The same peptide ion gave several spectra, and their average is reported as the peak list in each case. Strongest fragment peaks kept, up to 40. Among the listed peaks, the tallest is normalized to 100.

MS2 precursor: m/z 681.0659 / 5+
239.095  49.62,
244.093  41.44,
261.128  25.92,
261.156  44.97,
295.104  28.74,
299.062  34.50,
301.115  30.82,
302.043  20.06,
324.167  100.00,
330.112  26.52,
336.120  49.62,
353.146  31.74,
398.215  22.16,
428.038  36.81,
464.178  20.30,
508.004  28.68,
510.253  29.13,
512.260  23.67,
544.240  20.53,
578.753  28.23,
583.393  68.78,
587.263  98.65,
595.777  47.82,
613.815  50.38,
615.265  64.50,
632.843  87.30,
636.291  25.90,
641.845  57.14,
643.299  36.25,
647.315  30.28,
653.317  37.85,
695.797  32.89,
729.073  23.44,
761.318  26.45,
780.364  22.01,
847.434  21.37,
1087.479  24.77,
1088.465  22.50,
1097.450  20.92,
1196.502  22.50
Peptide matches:
1) YGDQAM(+15.99)AGMDHSQM(+15.99)MGHMGHGNMNHMNHGGK, 15%
2) YGDQAM(+15.99)AGMDHSQMM(+15.99)GHMGHGNMNHMNHGGK, 15%
3) YGDQAM(+15.99)AGM(+15.99)DHSQMMGHMGHGNMNHMNHGGK, 15%
4) YGDQAMAGMDHSQM(+15.99)M(+15.99)GHMGHGNMNHMNHGGK, 10%
5) other, 45%
Peak assignments (top candidate):
336.120: b3
261.156: y3
643.299: y6
695.797: y13^2
761.318: y14^2
512.260: y5
1196.502: y11
398.215: y4
780.364: y7
464.178: b4

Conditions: The sample derives from Escherichia coli. Dissociation method: HCD.